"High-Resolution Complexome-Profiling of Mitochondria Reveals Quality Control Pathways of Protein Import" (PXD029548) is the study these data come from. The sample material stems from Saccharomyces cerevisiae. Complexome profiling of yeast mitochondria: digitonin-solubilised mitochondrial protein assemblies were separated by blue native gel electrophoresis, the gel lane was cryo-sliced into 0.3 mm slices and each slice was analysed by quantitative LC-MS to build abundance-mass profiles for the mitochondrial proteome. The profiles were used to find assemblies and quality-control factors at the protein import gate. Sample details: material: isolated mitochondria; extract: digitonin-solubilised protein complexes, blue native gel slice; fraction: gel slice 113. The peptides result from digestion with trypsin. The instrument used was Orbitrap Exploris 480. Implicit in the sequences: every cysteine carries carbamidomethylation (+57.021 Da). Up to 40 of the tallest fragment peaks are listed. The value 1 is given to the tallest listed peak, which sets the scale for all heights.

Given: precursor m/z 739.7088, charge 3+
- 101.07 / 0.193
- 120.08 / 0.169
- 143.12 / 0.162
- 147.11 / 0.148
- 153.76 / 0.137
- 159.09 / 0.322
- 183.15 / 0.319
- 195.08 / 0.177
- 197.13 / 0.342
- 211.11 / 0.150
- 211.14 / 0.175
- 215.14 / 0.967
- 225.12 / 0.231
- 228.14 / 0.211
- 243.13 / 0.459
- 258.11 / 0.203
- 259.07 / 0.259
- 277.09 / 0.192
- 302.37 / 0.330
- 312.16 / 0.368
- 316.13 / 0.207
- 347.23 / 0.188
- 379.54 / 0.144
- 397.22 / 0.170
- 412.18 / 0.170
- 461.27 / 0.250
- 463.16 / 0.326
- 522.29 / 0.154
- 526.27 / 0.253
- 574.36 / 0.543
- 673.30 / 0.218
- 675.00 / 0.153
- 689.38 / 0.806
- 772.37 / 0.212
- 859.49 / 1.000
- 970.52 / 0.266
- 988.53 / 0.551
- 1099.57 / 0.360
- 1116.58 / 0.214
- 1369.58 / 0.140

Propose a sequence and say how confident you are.
ELSPLWEM(ox)VQEGIDLNSIK (confidence 98%)

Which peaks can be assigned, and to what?
101.07 imm. Q, 147.11 y1, 159.09 imm. W, 183.15 internal PL-CO, 211.14 internal PL, 215.14 a2, 225.12 b2-H2O, 228.14 internal VQ, 243.13 b2, 258.11 internal QE, 259.07 internal EM(ox)-H2O, 277.09 internal EM(ox), 312.16 b3-H2O, 316.13 internal WE, 347.23 y3, 397.22 internal PLW, 461.27 y4, 463.16 internal WEM(ox), 522.29 b5-H2O, 526.27 internal PLWE, 574.36 y5, 673.30 internal PLWEM(ox), 689.38 y6, 772.37 internal PLWEM(ox)V, 859.49 y8, 970.52 y9-H2O, 988.53 y9, 1099.57 y10-NH3, 1116.58 y10

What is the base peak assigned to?
At m/z 859.49 the ion is y8, which denotes the last 8 residues (GIDLNSIK), charge 1+.

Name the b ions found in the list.
b2.

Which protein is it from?
Cysteine desulfurase, mitochondrial (NFS1, P25374), residues 475 to 493.

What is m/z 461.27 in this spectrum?
The signal at m/z 461.27 corresponds to y4, namely the last 4 residues (NSIK), charge 1+.